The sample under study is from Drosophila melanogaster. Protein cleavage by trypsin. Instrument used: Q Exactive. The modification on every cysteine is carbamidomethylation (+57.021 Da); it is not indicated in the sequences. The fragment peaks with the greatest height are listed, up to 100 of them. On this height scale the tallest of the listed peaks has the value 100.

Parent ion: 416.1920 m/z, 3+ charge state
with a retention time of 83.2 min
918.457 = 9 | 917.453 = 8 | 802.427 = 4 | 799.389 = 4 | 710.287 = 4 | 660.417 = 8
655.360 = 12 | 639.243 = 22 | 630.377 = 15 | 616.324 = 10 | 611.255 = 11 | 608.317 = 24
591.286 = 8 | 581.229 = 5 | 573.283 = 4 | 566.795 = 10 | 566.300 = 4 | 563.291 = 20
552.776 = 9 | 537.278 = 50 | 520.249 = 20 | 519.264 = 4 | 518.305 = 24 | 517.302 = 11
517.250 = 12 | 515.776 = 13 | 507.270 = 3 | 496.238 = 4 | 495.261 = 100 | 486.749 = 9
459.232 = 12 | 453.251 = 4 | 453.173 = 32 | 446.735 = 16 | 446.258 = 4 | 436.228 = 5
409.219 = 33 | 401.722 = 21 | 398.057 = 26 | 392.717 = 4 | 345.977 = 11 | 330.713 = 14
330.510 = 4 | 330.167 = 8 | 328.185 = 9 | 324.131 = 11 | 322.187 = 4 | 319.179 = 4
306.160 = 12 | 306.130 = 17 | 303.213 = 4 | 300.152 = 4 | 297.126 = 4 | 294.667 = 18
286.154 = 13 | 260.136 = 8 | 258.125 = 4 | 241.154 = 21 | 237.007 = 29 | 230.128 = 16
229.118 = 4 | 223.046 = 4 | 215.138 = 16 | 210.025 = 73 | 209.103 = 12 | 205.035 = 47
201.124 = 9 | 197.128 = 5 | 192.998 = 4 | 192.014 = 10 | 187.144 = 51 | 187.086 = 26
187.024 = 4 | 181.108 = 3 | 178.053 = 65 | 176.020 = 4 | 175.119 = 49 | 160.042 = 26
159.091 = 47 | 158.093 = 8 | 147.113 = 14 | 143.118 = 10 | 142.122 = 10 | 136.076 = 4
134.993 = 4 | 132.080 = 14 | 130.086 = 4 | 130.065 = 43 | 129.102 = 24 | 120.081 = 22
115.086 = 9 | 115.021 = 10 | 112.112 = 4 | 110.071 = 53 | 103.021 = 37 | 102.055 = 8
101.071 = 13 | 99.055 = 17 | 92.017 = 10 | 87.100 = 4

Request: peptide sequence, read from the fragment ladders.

Neutral mass 1245.554 Da (precursor m/z 416.1920, 3+).

y series, read from the C-terminus, starting from water plus a proton (19.018):
y1 175.119: +156.101 = R
y2 322.187: +147.068 = F
y3 409.219: +87.032 = S
y4 537.278: +128.059 = Q
y5 608.317: +71.039 = A
Remaining mass between the last y ion and MH+: 638.24 = an unread stretch

In the b series, reading runs from the N-terminus and begins at a proton (1.007):
b2 209.103: +208.096 = perhaps A + H (order unknown)
b3 324.131: +115.028 = D
b4 453.173: +129.042 = E
b6 710.287: +257.114 = perhaps A + W, or E + Q (order unknown)

Between the cleavages of b 453.173 and y 608.317, by the precursor mass: 186.08 = W

What the steps support is {208.096}DEWAQSFR; they leave the rest open.

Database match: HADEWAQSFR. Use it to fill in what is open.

Gap 208.096 -> HA (208.096)
Its calculated mass is 1245.553 Da, and the precursor gives 1245.554.

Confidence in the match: 99%
Marked peaks:
ion	m/z
y1	175.119
y2	322.187
y3	409.219
y4	537.278
y5	608.317
b2	209.103
b3	324.131
b4	453.173
b6	710.287
y1-NH3	158.093
y4-H2O	519.264
y4-NH3	520.249
y4-H2O²⁺	260.136
y5-NH3	591.286
a2	181.108
Imm-Q	101.071
Imm-E	102.055
Imm-H	110.071
Imm-F	120.081
Imm-W	159.091
Looks chimeric with: LTLDFHTNKR, charge 3, m/z 415.56; its peaks: b2 215.138, y2 303.213, y4 518.305, y5 655.360, y6 802.427, y7 917.453